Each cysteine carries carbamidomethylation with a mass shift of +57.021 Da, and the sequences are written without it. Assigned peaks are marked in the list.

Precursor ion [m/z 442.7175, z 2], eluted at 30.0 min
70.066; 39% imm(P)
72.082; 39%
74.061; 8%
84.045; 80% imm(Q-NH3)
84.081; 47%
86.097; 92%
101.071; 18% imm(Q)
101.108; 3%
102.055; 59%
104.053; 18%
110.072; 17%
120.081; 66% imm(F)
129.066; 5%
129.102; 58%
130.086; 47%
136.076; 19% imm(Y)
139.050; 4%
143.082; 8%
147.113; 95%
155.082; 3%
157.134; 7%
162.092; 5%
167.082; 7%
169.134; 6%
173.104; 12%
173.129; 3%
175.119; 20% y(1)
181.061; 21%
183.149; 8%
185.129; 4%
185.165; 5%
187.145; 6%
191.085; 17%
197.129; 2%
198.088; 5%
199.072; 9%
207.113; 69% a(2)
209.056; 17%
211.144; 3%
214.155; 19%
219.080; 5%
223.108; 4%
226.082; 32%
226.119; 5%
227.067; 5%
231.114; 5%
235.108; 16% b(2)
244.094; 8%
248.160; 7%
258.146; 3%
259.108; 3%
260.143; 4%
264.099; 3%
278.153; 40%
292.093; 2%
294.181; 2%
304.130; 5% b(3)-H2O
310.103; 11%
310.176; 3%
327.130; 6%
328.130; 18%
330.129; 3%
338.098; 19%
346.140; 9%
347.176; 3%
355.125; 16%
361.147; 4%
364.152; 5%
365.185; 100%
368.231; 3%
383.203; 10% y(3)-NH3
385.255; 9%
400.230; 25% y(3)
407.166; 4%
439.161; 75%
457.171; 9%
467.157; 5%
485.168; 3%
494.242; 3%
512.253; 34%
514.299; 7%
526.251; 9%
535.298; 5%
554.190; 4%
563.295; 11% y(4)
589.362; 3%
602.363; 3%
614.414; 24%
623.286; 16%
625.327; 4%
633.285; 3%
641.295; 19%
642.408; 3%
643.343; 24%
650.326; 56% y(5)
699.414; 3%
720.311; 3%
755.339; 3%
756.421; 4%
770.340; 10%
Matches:
1. SFSYPQR, probability 90%
Modified residues: none; Calculated mass: 883.4188 Da; Precursor error: +1.8 ppm; Share of listed intensity explained: 25%; Order not shown by the fragments: S1-F2, P5-Q6
Probably mixed in: ENEFSMK, 2+, precursor 442.69. Ions: 147.113 y(1), 244.094 b(2), 278.153 y(2), 365.185 y(3), 512.253 y(4), 641.295 y(5), 755.339 y(6)

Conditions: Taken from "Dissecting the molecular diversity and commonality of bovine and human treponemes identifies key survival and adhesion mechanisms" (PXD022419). Enzyme: trypsin. Instrument = Q Exactive.